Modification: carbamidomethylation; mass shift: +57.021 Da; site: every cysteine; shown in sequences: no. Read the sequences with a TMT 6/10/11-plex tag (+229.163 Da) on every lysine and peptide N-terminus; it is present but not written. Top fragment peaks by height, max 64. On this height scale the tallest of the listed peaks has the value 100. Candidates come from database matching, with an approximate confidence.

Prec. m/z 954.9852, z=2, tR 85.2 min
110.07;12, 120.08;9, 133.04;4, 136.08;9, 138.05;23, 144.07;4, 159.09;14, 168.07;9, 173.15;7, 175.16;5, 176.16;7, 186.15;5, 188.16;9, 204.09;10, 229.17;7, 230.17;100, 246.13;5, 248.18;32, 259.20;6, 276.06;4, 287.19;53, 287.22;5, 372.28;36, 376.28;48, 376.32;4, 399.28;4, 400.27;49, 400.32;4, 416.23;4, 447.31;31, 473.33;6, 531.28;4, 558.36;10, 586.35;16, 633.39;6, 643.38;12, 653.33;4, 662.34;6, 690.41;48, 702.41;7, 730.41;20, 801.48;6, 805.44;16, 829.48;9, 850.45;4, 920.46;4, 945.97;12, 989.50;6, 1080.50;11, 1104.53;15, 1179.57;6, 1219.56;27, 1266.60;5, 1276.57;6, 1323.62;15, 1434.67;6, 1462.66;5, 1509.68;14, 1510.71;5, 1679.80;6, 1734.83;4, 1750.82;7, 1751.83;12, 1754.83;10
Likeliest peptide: GIWGSVCDDGWAK, probability 0.99
Modified residues: only the fixed ones | Calculated monoisotopic mass: 1907.9606 Da | Precursor error: -2.5 ppm | Share of listed intensity explained: 71% | Bond coverage: 12 of 12 | Protein match: CD5 molecule like (CD5L, A6QNW7)
Peak annotations:
133.04: imm C(cam)
159.09: imm W
230.17: cleaved tag
259.20: a1
276.06: internal CD
287.19: b1
372.28: a2
376.28: y1
400.27: b2
447.31: y2
558.36: a3
586.35: b3
633.39: y3
643.38: b4
690.41: y4
702.41: a5
730.41: b5
801.48: a6
805.44: y5
829.48: b6
920.46: y6
945.97: precursor-H2O^2
989.50: b7
1080.50: y7
1104.53: b8
1179.57: y8
1219.56: b9
1266.60: y9
1276.57: b10
1323.62: y10
1434.67: a11
1462.66: b11

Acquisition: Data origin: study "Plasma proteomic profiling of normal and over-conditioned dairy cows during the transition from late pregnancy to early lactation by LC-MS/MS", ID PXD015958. Origin (species): Bos taurus. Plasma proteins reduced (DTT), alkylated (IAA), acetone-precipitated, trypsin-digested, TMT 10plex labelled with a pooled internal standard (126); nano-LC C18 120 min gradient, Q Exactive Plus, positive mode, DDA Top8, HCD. Experimental condition: strain: Holstein; material: blood plasma. Digestion: trypsin. Acquisition was done on Q Exactive Plus.